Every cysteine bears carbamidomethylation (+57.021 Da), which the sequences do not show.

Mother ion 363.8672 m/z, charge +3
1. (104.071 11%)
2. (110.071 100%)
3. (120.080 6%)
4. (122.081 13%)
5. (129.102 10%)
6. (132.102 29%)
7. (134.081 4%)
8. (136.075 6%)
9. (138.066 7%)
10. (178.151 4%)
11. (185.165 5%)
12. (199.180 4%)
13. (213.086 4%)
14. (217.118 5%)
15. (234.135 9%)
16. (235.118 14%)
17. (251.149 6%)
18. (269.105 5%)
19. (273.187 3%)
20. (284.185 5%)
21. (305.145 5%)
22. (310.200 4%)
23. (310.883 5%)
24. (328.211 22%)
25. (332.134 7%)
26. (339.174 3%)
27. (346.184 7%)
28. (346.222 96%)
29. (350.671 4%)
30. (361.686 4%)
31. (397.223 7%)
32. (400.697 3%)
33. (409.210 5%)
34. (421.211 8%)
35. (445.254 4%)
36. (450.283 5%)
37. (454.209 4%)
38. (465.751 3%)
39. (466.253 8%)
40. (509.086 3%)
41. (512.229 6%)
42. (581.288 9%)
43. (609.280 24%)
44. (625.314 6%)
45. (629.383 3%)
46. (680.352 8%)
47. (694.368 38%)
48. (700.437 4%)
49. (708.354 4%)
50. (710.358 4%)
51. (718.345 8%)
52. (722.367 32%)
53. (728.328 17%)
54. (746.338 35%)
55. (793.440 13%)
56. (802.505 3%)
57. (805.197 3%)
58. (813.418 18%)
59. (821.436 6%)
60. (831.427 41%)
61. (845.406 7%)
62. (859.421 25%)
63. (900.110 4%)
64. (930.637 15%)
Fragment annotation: 132.10 is y(1) +L, 235.12 is b(2) +HP, 609.28 is b(5) +DKM, 305.15 is b(5)++, 746.34 is b(6) +H, 859.42 is b(7) +L, 332.13 is b(3)-H2O, 728.33 is b(6)-H2O, 421.21 is b(7)-H2O++, 581.29 is a(5), 718.35 is a(6), 831.43 is a(7), 512.23 is int. DKMH, 722.37 is int. PDKMHL, 110.07 is imm H
Call: HPDKMHLVL [99%]
PTMs: none | Precursor error: -0.3 ppm | Explained intensity: 45% | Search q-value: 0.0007 | From protein: tRNA N(3)-cytidine methyltransferase METTL6 (METTL6, Q8TCB7) | Position in protein: 164-172 | Observed mass: 1088.580 Da | Order not shown by the fragments: H1-P2, D3-M5

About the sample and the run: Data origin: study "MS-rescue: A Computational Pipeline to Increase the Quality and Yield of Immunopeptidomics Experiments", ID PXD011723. Sample: Homo sapiens. Conditions of this sample: strain: Jurkat; material: cells; health: T-cell acute lymphoblastic leukemia; treatment: lysis with Triton X-100; dose: 0.113% (w/v); detergent concentration: high relative to critical micelle concentration; extract: HLA class I immunoprecipitation (W6/32); fraction: pooled odd fractions. The peptides were measured without protease digestion. Instrument | Orbitrap Fusion Lumos.